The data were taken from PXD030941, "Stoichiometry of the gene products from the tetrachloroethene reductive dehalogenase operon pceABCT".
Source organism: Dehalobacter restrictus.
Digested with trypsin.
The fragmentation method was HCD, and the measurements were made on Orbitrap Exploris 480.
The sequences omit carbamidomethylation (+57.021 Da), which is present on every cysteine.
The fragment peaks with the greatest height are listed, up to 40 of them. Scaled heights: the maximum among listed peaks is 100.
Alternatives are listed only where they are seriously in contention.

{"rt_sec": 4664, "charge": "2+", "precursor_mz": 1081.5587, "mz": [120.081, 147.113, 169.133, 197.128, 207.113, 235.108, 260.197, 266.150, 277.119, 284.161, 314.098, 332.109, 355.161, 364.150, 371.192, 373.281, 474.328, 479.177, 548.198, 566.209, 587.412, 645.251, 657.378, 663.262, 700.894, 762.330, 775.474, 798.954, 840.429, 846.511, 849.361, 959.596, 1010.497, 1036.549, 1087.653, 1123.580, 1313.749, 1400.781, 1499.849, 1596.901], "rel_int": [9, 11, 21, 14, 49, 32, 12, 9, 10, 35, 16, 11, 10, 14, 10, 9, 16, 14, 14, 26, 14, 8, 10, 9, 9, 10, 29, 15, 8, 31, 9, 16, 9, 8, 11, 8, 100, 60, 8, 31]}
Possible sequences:
  SFEDSPVSPEQLAGMLTLIK (prob. 0.99)
Modified residues: none
Share of listed intensity explained: 96%
Cleavages seen: 16 of 19
Source protein: Aspartyl/glutamyl-tRNA(Asn/Gln) amidotransferase subunit B (gatB, A0A857DJY0)
Taxon: Dehalobacter restrictus
Order not shown by the fragments: S1-F2, P9-E10, G14-M15
Ion assignments: 120.08 = F immonium, 147.11 = y1, 169.13 = int PV-CO, 197.13 = int PV, 207.11 = a2, 235.11 = b2, 260.20 = y2, 266.15 = int SPV-H2O, 277.12 = int FE, 284.16 = int SPV, 314.10 = int EDS-H2O, 332.11 = int EDS, 355.16 = int PEQ, 364.15 = b3, 371.19 = int EQL, 373.28 = y3, 474.33 = y4, 479.18 = b4, 548.20 = b5-H2O, 566.21 = b5, 587.41 = y5, 645.25 = b6-H2O, 657.38 = y12^2, 663.26 = b6, 700.89 = y13^2, 762.33 = b7, 775.47 = y7, 798.95 = y15^2, 846.51 = y8, 849.36 = b8, 959.60 = y9, 1087.65 = y10, 1313.75 = y12, 1400.78 = y13, 1499.85 = y14, 1596.90 = y15